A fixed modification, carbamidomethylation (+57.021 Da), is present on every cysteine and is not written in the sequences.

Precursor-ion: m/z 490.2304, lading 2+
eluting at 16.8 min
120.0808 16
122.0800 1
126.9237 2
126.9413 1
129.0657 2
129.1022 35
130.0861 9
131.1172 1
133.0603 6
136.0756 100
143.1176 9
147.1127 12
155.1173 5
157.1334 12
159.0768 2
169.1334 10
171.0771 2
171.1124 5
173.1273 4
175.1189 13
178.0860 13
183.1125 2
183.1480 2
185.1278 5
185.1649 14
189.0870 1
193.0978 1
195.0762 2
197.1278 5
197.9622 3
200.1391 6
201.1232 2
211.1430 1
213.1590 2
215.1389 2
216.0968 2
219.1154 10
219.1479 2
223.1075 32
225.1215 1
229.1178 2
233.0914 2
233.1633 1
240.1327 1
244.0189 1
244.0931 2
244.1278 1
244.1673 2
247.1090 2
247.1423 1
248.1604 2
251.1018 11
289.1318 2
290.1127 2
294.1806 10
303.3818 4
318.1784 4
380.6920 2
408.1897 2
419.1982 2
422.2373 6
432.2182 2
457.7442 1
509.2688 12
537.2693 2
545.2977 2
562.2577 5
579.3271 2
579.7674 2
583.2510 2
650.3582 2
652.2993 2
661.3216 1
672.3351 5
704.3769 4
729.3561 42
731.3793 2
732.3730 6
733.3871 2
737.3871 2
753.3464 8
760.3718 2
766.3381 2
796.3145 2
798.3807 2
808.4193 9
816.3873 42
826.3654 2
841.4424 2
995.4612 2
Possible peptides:
1. YSGYSGAFK - firm
Formula: C46H62N10O14 | Monoisotopic mass: 978.4447 Da | Precursor mass error: +1.6 ppm | Explained intensity: 58% | Bonds covered: 7 of 8 | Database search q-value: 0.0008 | Taxon: Stylophora pistillata | Measured neutral mass: 978.446 Da
Interpreted peaks: 120.0808 [imm F], 129.0657 [internal-GA], 129.1022 [y(1)-H2O], 130.0861 [y(1)-NH3], 136.0756 [imm Y], 147.1127 [y(1)], 216.0968 [internal-SGA], 223.1075 [a(2)], 233.0914 [b(2)-H2O], 251.1018 [b(2)], 290.1127 [b(3)-H2O], 294.1806 [y(2)], 422.2373 [y(4)], 509.2688 [y(5)], 672.3351 [y(6)], 729.3561 [y(7)], 798.3807 [y(8)-H2O], 816.3873 [y(8)]

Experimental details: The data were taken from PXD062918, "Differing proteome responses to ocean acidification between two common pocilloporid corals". Sample: Stylophora pistillata. Recorded for this sample: material: whole body tissue; treatment: seawater pCO2 ~940 ppm; time: 62 days; medium: seawater at 28 C; method: Q Exactive HF, label-free. Protein digestion was performed with trypsin. MS2 fragmentation method: HCD.